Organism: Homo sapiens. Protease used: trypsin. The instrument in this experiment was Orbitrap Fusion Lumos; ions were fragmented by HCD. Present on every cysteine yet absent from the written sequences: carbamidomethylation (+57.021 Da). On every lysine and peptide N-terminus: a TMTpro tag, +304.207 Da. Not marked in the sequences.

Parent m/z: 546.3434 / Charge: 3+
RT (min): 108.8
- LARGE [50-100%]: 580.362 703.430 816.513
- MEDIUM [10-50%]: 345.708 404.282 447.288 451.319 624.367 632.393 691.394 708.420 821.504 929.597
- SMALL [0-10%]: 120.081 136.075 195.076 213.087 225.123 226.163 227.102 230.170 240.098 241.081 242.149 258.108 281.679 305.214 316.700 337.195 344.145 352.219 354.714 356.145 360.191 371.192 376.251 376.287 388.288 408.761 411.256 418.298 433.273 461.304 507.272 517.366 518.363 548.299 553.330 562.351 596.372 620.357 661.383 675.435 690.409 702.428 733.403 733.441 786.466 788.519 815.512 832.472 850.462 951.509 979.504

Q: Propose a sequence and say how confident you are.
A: VLDAIIQEK (near certain)

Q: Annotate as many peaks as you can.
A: 703.430 (b4+), 816.513 (b5+), 580.362 (y2+), 451.319 (y1+), 632.393 (b3+), 708.420 (y3+), 691.394 (y3-NH3+), 345.708 (y3-H2O++), 821.504 (y4+), 929.597 (b6+), 404.282 (b1+), 788.519 (a5+), 242.149 (internal-IQ), 562.351 (y2-H2O+), 690.409 (y3-H2O+), 517.366 (b2+), 305.214 (tag ion), 675.435 (a4+), 258.108 (internal-QE), 354.714 (y3++), 281.679 (y2-H2O++), 376.287 (a1+), 226.163 (y1++), 371.192 (internal-IQE), 240.098 (internal-QE-H2O), 411.256 (y4++)

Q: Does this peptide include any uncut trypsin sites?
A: It has none.